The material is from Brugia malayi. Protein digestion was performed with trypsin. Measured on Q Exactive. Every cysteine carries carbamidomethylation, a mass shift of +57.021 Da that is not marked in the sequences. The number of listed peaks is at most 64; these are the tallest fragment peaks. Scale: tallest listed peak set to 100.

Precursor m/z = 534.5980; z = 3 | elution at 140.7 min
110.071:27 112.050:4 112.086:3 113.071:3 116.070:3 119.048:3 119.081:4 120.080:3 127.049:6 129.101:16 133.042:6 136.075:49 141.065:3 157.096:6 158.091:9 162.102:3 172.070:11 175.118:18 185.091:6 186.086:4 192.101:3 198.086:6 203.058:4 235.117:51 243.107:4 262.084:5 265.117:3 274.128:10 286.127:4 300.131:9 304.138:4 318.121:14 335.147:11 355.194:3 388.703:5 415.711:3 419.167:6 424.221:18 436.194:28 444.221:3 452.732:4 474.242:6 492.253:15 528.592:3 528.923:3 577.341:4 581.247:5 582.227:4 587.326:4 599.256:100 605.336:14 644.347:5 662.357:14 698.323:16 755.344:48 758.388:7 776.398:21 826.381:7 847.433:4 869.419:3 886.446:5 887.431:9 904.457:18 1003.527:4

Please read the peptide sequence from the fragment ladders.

Precursor (3+) at m/z 534.5980: neutral mass 1600.772 Da.

From a start of water plus a proton (19.018), the y ions read from the C-terminal end:
y1 175.118: +156.100 = R
y2 335.147: +160.029 = C(+57.02)
y3 436.194: +101.047 = T
y4 599.256: +163.062 = Y
y5 698.323: +99.067 = V
y6 755.344: +57.021 = G
y7 826.381: +71.037 = A
Delta (MH+ - last y): 775.40 = an unassigned stretch

b fragments, read from the N-terminus, starting with one proton (1.007):
b2 235.117: +234.110 = a mass that would fit A + Y, or F + S, or H + P
b? 492.253: +257.136 = a mass that would fit A + W, or E + K, or R + T
b? 605.336: +113.083 = L/I
b? 662.357: +57.021 = G
b? 776.398: +114.041 = N
b? 847.433: +71.035 = A
b? 904.457: +57.024 = G
b? 1003.527: +99.070 = V

That gives [234.110 Da][257.136 Da]LGNAGVYTCR; these steps do not settle the rest. I and L are not distinguished.

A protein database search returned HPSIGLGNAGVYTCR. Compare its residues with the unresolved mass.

The gap of 234.110 is HP, calculated 234.112.
The gap of 257.136 is SIG, calculated 257.138.
Peptide mass: 1600.778 Da (calculated).

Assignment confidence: 99%
Ion assignments: {"110.071": "imm(H)", "112.086": "imm(R-NH3)", "129.101": "GV-CO internal", "133.042": "imm(C(cam))", "136.075": "imm(Y)", "157.096": "GV internal", "158.091": "y1-NH3", "172.070": "GN internal", "175.118": "y1", "185.091": "PS internal", "186.086": "NA internal", "235.117": "b2", "243.107": "GNA internal", "262.084": "TC internal", "265.117": "YT internal", "300.131": "y4 2+", "304.138": "b3-H2O", "318.121": "y2-NH3", "335.147": "y2", "355.194": "PSIG internal", "388.703": "b8 2+", "415.711": "b9-NH3 2+", "419.167": "y3-NH3", "424.221": "b9 2+", "436.194": "y3", "444.221": "b10-NH3 2+", "452.732": "b10 2+", "474.242": "b5-H2O", "492.253": "b5", "528.592": "parent-H2O 3+", "528.923": "parent-NH3 3+", "577.341": "a6", "581.247": "y4-H2O", "582.227": "y4-NH3", "587.326": "b6-H2O", "599.256": "y4", "605.336": "b6", "644.347": "b7-H2O", "662.357": "b7", "698.323": "y5", "755.344": "y6", "758.388": "b8-H2O", "776.398": "b8", "826.381": "y7", "847.433": "b9", "886.446": "b10-H2O", "887.431": "b10-NH3", "904.457": "b10", "1003.527": "b11"}